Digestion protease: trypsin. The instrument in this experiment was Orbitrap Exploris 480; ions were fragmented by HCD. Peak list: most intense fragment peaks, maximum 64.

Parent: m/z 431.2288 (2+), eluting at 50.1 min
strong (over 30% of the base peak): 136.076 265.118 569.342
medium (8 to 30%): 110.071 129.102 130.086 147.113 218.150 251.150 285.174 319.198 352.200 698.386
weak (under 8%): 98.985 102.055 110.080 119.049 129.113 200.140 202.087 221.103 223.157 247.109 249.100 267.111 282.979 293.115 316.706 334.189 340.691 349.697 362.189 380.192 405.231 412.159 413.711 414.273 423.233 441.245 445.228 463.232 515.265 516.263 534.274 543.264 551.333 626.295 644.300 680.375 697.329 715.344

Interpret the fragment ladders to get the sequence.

Charge 2+ and m/z 431.2288 put the neutral mass of the precursor at 860.443 Da.

The y series goes from the C-terminus, and its starting value is water plus a proton (19.018):
y1 147.113: +128.095 = K
y2 218.150: +71.037 = A
y3 319.198: +101.048 = T
y5 569.342: +250.144 = tentatively H + L/I, order unknown
y6 698.386: +129.044 = E
Last y ion to MH+: 163.06 = Y

b ladder from the N-terminus, baseline proton = 1.007:
b2 293.115: +292.108 = tentatively E + Y, order unknown
b4 543.264: +250.149 = tentatively H + L/I, order unknown
b5 644.300: +101.036 = T
b6 715.344: +71.044 = A
Gap from the last b ion to MH+ - H2O: 128.10 = K

Together the steps give YE[250.149 Da]TAK, with each open stretch written as its mass.

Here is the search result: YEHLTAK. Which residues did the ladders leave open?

HL accounts for the 250.149 gap (calc. 250.143).
The whole peptide comes to 860.439 Da, against 860.443 measured.

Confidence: 0.98
Ions assigned: {"imm. E": 102.055, "imm. H": 110.071, "y1-H2O": 129.102, "y1-NH3": 130.086, "imm. Y": 136.076, "y1": 147.113, "y2-H2O": 200.140, "y2": 218.150, "internal HL-CO": 223.157, "internal EH-H2O": 249.100, "internal HL": 251.150, "a2": 265.118, "internal EH": 267.111, "y5^2": 285.174, "b2": 293.115, "y3": 319.198, "internal HLT-H2O": 334.189, "y6-H2O^2": 340.691, "y6^2": 349.697, "internal HLT": 352.200, "internal EHL": 380.192, "b3-H2O": 412.159, "y4-H2O": 414.273, "internal HLTA": 423.233, "a4": 515.265, "b4": 543.264, "y5-H2O": 551.333, "y5": 569.342, "b5-H2O": 626.295, "b5": 644.300, "y6-H2O": 680.375, "b6-H2O": 697.329, "y6": 698.386, "b6": 715.344}